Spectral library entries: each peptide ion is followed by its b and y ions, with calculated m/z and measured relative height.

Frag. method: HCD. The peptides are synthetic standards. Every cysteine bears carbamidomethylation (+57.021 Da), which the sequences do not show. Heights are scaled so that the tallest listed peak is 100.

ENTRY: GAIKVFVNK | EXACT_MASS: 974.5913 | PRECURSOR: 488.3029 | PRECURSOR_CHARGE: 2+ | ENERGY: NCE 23
129.066 = 13.0 = b(2) | 147.113 = 59.0 = y(1) | 242.150 = 25.0 = b(3) | 261.156 = 61.0 = y(2) | 360.224 = 18.0 = y(3) | 367.732 = 43.0 = y(6)(2+) | 370.245 = 13.0 = b(4) | 415.250 = 3.0 = b(8)(2+) |
424.274 = 100.0 = y(7)(2+) | 459.792 = 15.0 = y(8)(2+) | 469.313 = 42.0 = b(5) | 507.293 = 47.0 = y(4) | 606.361 = 73.0 = y(5) | 616.382 = 25.0 = b(6) | 715.450 = 42.0 = b(7) | 734.456 = 57.0 = y(6) |
829.493 = 17.0 = b(8) | 847.540 = 15.0 = y(7)

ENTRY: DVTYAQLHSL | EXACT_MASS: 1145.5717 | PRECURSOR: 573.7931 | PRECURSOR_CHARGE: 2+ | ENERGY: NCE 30
110.071 = 8.9 = imm. H | 215.103 = 84.4 = b(2) | 219.134 = 6.7 = y(2) | 316.150 = 37.8 = b(3) | 356.193 = 62.2 = y(3) | 466.745 = 4.4 = y(8)(2+) | 469.277 = 24.4 = y(4) | 550.251 = 2.2 = b(5) |
597.336 = 22.2 = y(5) | 668.373 = 100.0 = y(6) | 831.436 = 51.1 = y(7) | 932.484 = 71.1 = y(8)

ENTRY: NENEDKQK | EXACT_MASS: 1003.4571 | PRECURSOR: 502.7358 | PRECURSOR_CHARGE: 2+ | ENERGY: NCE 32
147.113 = 41.0 = y(1) | 244.093 = 55.0 = b(2) | 275.171 = 18.0 = y(2) | 358.136 = 6.0 = b(3) | 381.193 = 16.0 = y(6)(2+) | 403.266 = 30.0 = y(3) | 445.714 = 26.0 = y(7)(2+) | 487.178 = 5.0 = b(4) |
518.293 = 24.0 = y(4) | 602.205 = 7.0 = b(5) | 647.336 = 24.0 = y(5) | 730.300 = 2.0 = b(6) | 761.379 = 100.0 = y(6) | 858.359 = 8.0 = b(7) | 890.421 = 11.0 = y(7)

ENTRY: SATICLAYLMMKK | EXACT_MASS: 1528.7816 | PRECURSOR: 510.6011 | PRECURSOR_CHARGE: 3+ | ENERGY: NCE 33
147.113 = 35.0 = y(1) | 159.076 = 100.0 = b(2) | 260.124 = 12.5 = b(3) | 269.148 = 5.0 = y(4)(2+) | 275.208 = 37.5 = y(2) | 325.690 = 7.5 = y(5)(2+) | 373.208 = 5.0 = b(4) | 406.248 = 42.5 = y(3) |
407.222 = 7.5 = y(6)(2+) | 442.740 = 5.0 = y(7)(2+) | 499.282 = 7.5 = y(8)(2+) | 533.239 = 7.5 = b(5) | 537.289 = 85.0 = y(4) | 579.298 = 87.5 = y(9)(2+) | 635.840 = 22.5 = y(10)(2+) | 646.323 = 5.0 = b(6) |
650.373 = 57.5 = y(5) | 686.363 = 22.5 = y(11)(2+) | 721.882 = 5.0 = y(12)(2+) | 813.436 = 72.5 = y(6) | 884.473 = 85.0 = y(7) | 997.557 = 40.0 = y(8) | 1157.588 = 60.0 = y(9)

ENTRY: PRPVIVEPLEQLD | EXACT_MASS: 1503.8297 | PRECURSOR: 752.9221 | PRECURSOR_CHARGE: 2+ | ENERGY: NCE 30
134.045 = 17.0 = y(1) | 247.129 = 29.0 = y(2) | 254.161 = 20.0 = b(2) | 375.187 = 6.0 = y(3) | 396.242 = 10.0 = b(7)(2+) | 444.769 = 42.0 = b(8)(2+) | 450.282 = 5.0 = b(4) | 501.311 = 11.0 = b(9)(2+) |
563.366 = 18.0 = b(5) | 565.832 = 30.0 = b(10)(2+) | 629.861 = 47.0 = b(11)(2+) | 662.435 = 28.0 = b(6) | 686.403 = 11.0 = b(12)(2+) | 714.367 = 21.0 = y(6) | 791.477 = 100.0 = b(7) | 843.409 = 5.0 = y(7) |
1001.614 = 32.0 = b(9) | 1130.657 = 47.0 = b(10) | 1258.715 = 31.0 = b(11)

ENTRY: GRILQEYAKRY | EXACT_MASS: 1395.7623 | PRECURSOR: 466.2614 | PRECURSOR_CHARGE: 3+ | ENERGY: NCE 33
182.081 = 2.0 = y(1) | 214.130 = 13.0 = b(2) | 233.642 = 1.0 = y(3)(2+) | 269.161 = 11.0 = y(4)(2+) | 284.682 = 9.0 = b(5)(2+) | 327.214 = 23.0 = b(3) | 338.182 = 10.0 = y(2) | 349.203 = 4.0 = b(6)(2+) |
350.692 = 23.0 = y(5)(2+) | 415.214 = 2.0 = y(6)(2+) | 440.298 = 59.0 = b(4) | 479.243 = 2.0 = y(7)(2+) | 535.785 = 3.0 = y(8)(2+) | 537.314 = 100.0 = y(4) | 568.357 = 46.0 = b(5) | 592.327 = 3.0 = y(9)(2+) |
697.399 = 57.0 = b(6) | 700.378 = 55.0 = y(5) | 829.420 = 30.0 = y(6) | 860.462 = 4.0 = b(7) | 931.500 = 2.0 = b(8) | 957.479 = 4.0 = y(7)

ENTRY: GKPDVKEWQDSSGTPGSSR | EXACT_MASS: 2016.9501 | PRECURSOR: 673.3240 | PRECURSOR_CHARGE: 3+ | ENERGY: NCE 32
175.119 = 7.0 = y(1) | 186.124 = 74.0 = b(2) | 252.132 = 25.0 = y(5)(2+) | 262.151 = 4.0 = y(2) | 302.656 = 3.0 = y(6)(2+) | 349.183 = 3.0 = y(3) | 406.204 = 11.0 = y(4) | 497.272 = 4.0 = b(5) |
503.257 = 100.0 = y(5) | 604.305 = 11.0 = y(6) | 661.326 = 38.0 = y(7) | 748.358 = 36.0 = y(8) | 754.409 = 2.0 = b(7) | 761.350 = 19.0 = y(14)(2+) | 810.884 = 22.0 = y(15)(2+) | 835.390 = 56.0 = y(9) |
868.398 = 8.0 = y(16)(2+) | 916.924 = 88.0 = y(17)(2+) | 940.489 = 2.0 = b(8) | 950.417 = 51.0 = y(10) | 1078.476 = 28.0 = y(11) | 1264.555 = 36.0 = y(12) | 1393.598 = 29.0 = y(13) | 1521.693 = 4.0 = y(14)

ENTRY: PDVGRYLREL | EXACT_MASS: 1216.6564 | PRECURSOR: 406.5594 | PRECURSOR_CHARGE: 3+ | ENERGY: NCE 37
132.102 = 9.0 = y(1) | 213.087 = 15.0 = b(2) | 417.246 = 17.0 = y(3) | 453.761 = 15.0 = y(7)(2+) | 503.296 = 100.0 = y(8)(2+) | 530.330 = 18.0 = y(4) | 543.788 = 2.0 = b(9)(2+) | 560.809 = 83.0 = y(9)(2+) |
693.393 = 32.0 = y(5)

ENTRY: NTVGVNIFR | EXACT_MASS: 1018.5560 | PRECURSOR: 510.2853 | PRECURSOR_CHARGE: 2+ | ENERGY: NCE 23
175.119 = 3.0 = y(1) | 216.098 = 56.0 = b(2) | 315.166 = 16.0 = b(3) | 322.187 = 6.0 = y(2) | 372.188 = 6.0 = b(4) | 402.740 = 12.0 = y(7)(2+) | 435.271 = 3.0 = y(3) | 453.264 = 6.0 = y(8)(2+) |
471.256 = 4.0 = b(5) | 549.314 = 19.0 = y(4) | 648.383 = 8.0 = y(5) | 705.404 = 100.0 = y(6) | 804.473 = 57.0 = y(7)

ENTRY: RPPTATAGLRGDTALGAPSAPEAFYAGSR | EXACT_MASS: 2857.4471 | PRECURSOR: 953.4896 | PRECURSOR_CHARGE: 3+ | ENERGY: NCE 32
175.119 = 20.0 = y(1) | 597.323 = 100.0 = b(12)(2+) | 771.378 = 40.0 = y(7) | 803.937 = 40.0 = b(17)(2+) | 931.498 = 20.0 = b(20)(2+) | 997.474 = 40.0 = y(9) | 1044.545 = 20.0 = b(22)(2+) | 1252.596 = 40.0 = y(12) |
1351.680 = 60.0 = y(28)(2+)

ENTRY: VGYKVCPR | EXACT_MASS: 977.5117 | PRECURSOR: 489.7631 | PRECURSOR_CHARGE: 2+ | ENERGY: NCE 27
157.097 = 6.0 = b(2) | 175.119 = 3.0 = y(1) | 272.172 = 8.0 = y(2) | 320.160 = 6.0 = b(3) | 330.187 = 27.0 = y(5)(2+) | 411.718 = 50.0 = y(6)(2+) | 432.202 = 34.0 = y(3) | 440.229 = 100.0 = y(7)(2+) |
448.255 = 9.0 = b(4) | 531.271 = 86.0 = y(4) | 547.324 = 9.0 = b(5) | 659.366 = 38.0 = y(5) | 707.354 = 4.0 = b(6) | 822.429 = 11.0 = y(6) | 879.451 = 14.0 = y(7)